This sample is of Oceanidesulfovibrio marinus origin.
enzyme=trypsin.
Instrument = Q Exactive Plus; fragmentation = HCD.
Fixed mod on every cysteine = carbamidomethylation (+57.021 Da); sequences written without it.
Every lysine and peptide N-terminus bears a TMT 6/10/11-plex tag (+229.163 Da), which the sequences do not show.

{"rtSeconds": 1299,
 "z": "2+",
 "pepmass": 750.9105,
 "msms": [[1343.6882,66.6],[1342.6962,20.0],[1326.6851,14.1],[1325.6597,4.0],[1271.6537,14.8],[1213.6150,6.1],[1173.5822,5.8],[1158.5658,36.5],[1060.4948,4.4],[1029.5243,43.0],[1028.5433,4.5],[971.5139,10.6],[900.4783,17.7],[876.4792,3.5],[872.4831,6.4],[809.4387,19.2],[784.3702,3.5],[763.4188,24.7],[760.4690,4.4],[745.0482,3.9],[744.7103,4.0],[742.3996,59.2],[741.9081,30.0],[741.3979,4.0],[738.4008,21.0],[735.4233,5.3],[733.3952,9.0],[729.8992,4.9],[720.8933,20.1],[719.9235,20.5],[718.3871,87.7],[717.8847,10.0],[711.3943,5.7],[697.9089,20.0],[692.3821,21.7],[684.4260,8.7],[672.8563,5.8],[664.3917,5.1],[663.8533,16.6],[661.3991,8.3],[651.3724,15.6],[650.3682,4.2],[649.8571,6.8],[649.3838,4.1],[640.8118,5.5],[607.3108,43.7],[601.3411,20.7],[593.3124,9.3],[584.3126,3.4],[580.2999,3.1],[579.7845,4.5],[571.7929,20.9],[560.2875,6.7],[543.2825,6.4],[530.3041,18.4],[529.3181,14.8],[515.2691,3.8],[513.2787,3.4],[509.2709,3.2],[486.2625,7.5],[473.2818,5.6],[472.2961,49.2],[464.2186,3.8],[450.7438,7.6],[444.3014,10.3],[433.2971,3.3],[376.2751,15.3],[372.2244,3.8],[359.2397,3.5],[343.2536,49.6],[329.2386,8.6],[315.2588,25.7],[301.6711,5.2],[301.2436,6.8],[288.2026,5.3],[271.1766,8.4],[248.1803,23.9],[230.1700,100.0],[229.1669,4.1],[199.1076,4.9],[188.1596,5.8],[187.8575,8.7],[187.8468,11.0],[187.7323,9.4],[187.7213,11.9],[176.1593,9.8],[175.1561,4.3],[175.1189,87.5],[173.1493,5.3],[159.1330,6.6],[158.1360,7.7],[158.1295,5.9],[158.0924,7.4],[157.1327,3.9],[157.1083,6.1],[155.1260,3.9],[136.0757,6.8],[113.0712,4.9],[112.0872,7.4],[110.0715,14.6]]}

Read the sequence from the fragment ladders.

The precursor appears at m/z 750.9105 with charge 2+; its neutral mass is 1499.806 Da.

Beginning at water plus a proton (19.018), read the y ions from the C-terminus:
y1 175.1189: +156.1011 = R
y2 288.2026: +113.0837 = L/I
y3 359.2397: +71.0371 = A
y(n) 473.2818: +114.0421 = a gap consistent with N, or G + G
y(n) 530.3041: +57.0223 = G
y(n) 601.3411: +71.0370 = A
y(n) 738.4008: +137.0597 = H
y(n) 809.4387: +71.0379 = A
y(n) 1029.5243: +220.0856 = a gap, perhaps G + Y
y(n) 1158.5658: +129.0415 = E
What remains between the final y ion and the whole peptide (MH+)? 342.25 = L/I with the terminal +229.16

The b-ion series, read from the N-terminus, with a start of 1.007 (one proton):
b1 343.2536: +342.2463 = L/I with the terminal +229.16
b2 472.2961: +129.0425 = E
b3 529.3181: +57.0220 = G
b4 692.3821: +163.0640 = Y
b5 763.4188: +71.0367 = A
b6 900.4783: +137.0595 = H
b7 971.5139: +71.0356 = A
b8 1028.5433: +57.0294 = G
b(n) 1213.6150: +185.0717 = a gap, perhaps A + N, or G + Q
Last b ion to MH+ minus water: 269.19 = a gap, perhaps L/I + R

Combined: LEGYAHAG{114.0421}ALR. These steps give only the mass of each gap. L stands for leucine or isoleucine, which have the same mass.

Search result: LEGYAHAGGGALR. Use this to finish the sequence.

GG accounts for the 114.0421 gap (calc. 114.043).
Whole peptide: calculated 1499.805 Da, measured 1499.806.

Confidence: high, 99%
Identified fragments:
| m/z | ion |
|---|---|
| 230.1700 | intact tag |
| 175.1189 | y(1)+ |
| 742.3996 | precursor-NH3++ |
| 343.2536 | b(1)+ |
| 472.2961 | b(2)+ |
| 607.3108 | b(11)++ |
| 1029.5243 | y(11)+ |
| 1158.5658 | y(12)+ |
| 741.9081 | precursor-H2O++ |
| 315.2588 | a(1)+ |
| 763.4188 | b(5)+ |
| 692.3821 | b(4)+ |
| 738.4008 | y(8)+ |
| 571.7929 | b(10)++ |
| 601.3411 | y(7)+ |
| 809.4387 | y(9)+ |
| 530.3041 | y(6)+ |
| 900.4783 | b(6)+ |
| 663.8533 | b(12)++ |
| 529.3181 | b(3)+ |
| 110.0715 | Imm-H |
| 971.5139 | b(7)+ |
| 444.3014 | a(2)+ |
| 271.1766 | y(2)-NH3+ |
| 450.7438 | b(6)++ |
| 486.2625 | b(7)++ |
| 112.0872 | Imm-R-NH3 |
| 158.0924 | y(1)-NH3+ |
| 136.0757 | Imm-Y |
| 543.2825 | b(9)++ |
| 872.4831 | a(6)+ |
| 1213.6150 | b(11)+ |
| 157.1083 | y(1)-H2O+ |
| 473.2818 | y(5)+ |
| 735.4233 | a(5)+ |
| 288.2026 | y(2)+ |
| 579.7845 | y(12)++ |
| 1028.5433 | b(8)+ |
| 515.2691 | y(11)++ |
| 359.2397 | y(3)+ |
| 513.2787 | y(6)-NH3+ |
| 584.3126 | y(7)-NH3+ |